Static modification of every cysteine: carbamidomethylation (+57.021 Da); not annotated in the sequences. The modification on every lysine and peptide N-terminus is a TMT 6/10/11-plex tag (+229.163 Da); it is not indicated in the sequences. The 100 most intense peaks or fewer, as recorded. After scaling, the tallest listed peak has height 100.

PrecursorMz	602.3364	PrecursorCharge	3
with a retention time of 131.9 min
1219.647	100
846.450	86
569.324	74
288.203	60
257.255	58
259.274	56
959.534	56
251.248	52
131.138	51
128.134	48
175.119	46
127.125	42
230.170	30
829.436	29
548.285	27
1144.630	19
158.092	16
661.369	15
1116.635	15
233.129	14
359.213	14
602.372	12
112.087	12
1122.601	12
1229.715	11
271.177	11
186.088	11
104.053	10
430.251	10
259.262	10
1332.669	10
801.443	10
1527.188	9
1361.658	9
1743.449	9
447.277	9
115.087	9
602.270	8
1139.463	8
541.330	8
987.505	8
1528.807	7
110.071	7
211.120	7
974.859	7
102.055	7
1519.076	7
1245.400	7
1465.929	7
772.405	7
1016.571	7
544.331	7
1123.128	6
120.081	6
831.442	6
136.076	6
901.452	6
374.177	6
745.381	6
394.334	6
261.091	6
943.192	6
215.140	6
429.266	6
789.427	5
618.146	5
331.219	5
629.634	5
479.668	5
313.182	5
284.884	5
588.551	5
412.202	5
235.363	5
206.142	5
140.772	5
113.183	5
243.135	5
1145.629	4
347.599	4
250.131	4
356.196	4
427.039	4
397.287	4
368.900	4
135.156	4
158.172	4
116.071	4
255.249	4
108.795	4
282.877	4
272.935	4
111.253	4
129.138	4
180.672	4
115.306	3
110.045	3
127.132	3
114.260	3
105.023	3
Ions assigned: 175.119 is y1 +R; 288.203 is y2 +L; 548.285 is y4 +ME; 661.369 is y5 +L; 789.427 is y6 +Q; 1122.601 is y9 +YLG; 1219.647 is y10 +P; 359.213 is b1 +E; 430.251 is b2 +A; 1016.571 is b7; 1144.630 is b8 +Q; 158.092 is y1-NH3; 271.177 is y2-NH3; 772.405 is y6-NH3; 569.324 is b3-NH3; 829.436 is b5-NH3; 331.219 is a1; 1116.635 is a8; 186.088 is internal GQ; 215.140 is internal EL-CO; 243.135 is internal EL; 261.091 is internal ME; 102.055 is imm E; 104.053 is imm M; 112.087 is imm R-NH3; 136.076 is imm Y; 230.170 is cleaved tag; 127.125 is reporter ion; 127.132 is reporter ion; 128.134 is reporter ion; 129.138 is reporter ion; 131.138 is reporter ion; 1145.629 is b8 iso1
Peptide candidates:
- EARPYLGQLMELR [near certain]
PTMs: only the fixed ones
Formula: C77[13C]4H134N21[15N]O22S
Calculated monoisotopic mass: 1803.9868 Da
Error: +0.3 ppm
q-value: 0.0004
Neutral mass: 1803.987 Da
Residues the ladder does not order: Y5-G7, M10-E11

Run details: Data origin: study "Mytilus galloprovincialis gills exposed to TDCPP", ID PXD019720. Organism: Mytilus galloprovincialis. Sample conditions: run type: fraction series; material: gills; mixed conditions: control, solvent control (acetone) and TDCPP 10 µg/L at 7 and 28 days; extract: high pH reversed-phase peptide fraction; fraction: fraction 5. For digestion, trypsin was used. Measurements were performed with LTQ Orbitrap Elite as the instrument.